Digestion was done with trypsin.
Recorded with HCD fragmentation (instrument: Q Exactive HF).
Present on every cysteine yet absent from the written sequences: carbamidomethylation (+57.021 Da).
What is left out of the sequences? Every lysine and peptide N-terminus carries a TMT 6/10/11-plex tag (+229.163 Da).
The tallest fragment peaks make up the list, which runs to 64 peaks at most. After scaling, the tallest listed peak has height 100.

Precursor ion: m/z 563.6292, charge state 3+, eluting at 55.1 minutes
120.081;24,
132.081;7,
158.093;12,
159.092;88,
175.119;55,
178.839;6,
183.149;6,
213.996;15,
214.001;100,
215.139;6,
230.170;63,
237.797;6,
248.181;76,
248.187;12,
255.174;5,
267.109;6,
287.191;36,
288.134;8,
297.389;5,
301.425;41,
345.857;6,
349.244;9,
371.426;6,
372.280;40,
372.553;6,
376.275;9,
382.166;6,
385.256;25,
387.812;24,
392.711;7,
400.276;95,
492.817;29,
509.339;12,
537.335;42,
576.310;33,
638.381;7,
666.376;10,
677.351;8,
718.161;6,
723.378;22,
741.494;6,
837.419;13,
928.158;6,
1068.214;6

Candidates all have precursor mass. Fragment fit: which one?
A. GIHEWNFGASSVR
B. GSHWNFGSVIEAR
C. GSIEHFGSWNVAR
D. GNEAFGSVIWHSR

A, namely GIHEWNFGASSVR.

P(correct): 99%
Fragment assignments: 120.08 imm(F) | 158.09 y1-NH3 | 159.09 imm(W) | 175.12 y1 | 230.17 tag ion | 267.11 internal HE | 287.19 b1 | 372.28 a2 | 400.28 b2 | 509.34 a3 | 537.34 b3 | 576.31 y6 | 638.38 a4 | 666.38 b4 | 723.38 y7 | 837.42 y8